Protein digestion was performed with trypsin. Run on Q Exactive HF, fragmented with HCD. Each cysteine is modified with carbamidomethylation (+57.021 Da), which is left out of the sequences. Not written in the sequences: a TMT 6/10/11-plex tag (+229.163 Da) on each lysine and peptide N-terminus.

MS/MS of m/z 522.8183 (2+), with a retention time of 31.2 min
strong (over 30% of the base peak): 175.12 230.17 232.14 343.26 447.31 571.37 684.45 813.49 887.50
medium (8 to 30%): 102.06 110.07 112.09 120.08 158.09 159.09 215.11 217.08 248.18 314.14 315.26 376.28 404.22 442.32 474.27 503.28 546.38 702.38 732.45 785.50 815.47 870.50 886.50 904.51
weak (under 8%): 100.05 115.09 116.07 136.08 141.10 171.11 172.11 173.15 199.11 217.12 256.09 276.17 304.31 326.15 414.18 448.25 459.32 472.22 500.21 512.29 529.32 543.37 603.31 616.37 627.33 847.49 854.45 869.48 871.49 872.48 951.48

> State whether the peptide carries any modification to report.
No, there is none to report.

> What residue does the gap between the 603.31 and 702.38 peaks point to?
A difference of 99.07 is observed; it matches valine (V), residue mass 99.07.

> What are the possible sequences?
IVELEGR [99%]

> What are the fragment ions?
175.12  y1
232.14  y2
474.27  y4
603.31  y5
702.38  y6
343.26  b1
442.32  b2
571.37  b3
684.45  b4
813.49  b5
158.09  y1-NH3
215.11  y2-NH3
315.26  a1
543.37  a3
785.50  a5
102.06  imm(E)
112.09  imm(R-NH3)
230.17  intact tag

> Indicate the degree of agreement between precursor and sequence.
The deviation from the calculated m/z of 522.8162 is +4.1 ppm.